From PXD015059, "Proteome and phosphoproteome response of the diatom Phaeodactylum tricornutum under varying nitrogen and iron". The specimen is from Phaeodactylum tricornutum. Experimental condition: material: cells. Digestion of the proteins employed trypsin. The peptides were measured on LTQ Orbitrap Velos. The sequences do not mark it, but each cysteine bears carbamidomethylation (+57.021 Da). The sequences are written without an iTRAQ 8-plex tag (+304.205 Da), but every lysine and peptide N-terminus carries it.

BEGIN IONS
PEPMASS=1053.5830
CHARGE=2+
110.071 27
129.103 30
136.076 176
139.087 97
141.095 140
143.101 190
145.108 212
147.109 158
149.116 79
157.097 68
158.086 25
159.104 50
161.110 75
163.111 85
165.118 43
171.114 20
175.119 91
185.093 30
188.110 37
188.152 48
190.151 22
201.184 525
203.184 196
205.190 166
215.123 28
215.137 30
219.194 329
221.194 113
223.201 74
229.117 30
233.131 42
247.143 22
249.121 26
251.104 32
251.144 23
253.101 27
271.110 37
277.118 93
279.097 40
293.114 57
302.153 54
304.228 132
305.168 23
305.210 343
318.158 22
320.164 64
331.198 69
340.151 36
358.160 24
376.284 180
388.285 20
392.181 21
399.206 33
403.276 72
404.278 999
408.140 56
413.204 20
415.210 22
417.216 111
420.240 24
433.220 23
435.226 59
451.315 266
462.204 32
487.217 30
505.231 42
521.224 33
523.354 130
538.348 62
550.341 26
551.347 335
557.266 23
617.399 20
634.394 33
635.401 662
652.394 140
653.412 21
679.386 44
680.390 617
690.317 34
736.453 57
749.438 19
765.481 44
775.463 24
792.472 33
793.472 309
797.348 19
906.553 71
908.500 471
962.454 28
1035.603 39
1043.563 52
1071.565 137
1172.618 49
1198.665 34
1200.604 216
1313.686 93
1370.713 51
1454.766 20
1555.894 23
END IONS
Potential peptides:
1. VFEIDYELGTPSK, probability 99%
PTMs: only the fixed ones
Formula: C83[13C]14H152N20[15N]2O29
Share of listed intensity explained: 60%
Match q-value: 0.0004
Protein match: C2 domain-containing protein (PTTT1_LOCUS25733, A0A8J9SN20)
Protein positions: 11-23
Taxon: Phaeodactylum tricornutum
Observed mass: 2105.151 Da
Order not fixed by the main ion series: none
Peak identities:
m/z 451.32: y1
m/z 538.35: y2
m/z 635.40: y3
m/z 736.45: y4
m/z 906.55: y6
m/z 1035.60: y7
m/z 1198.67: y8
m/z 404.28: b1
m/z 551.35: b2
m/z 680.39: b3
m/z 793.47: b4
m/z 908.50: b5
m/z 1071.57: b6
m/z 1200.60: b7
m/z 1313.69: b8
m/z 1370.71: b9
m/z 775.46: b4-H2O
m/z 376.28: a1
m/z 523.35: a2
m/z 652.39: a3
m/z 765.48: a4
m/z 1043.56: a6
m/z 1172.62: a7
m/z 157.10: int. PS-CO
m/z 171.11: int. LG
m/z 185.09: int. PS
m/z 229.12: int. ID
m/z 249.12: int. FE-CO
m/z 251.10: int. DY-CO
m/z 277.12: int. FE
m/z 279.10: int. DY
m/z 293.11: int. YE
m/z 340.15: int. EID-H2O
m/z 358.16: int. EID
m/z 392.18: int. IDY
m/z 408.14: int. DYE
m/z 505.23: int. FEID
m/z 521.22: int. EIDY
m/z 136.08: Imm-Y
m/z 305.21: intact tag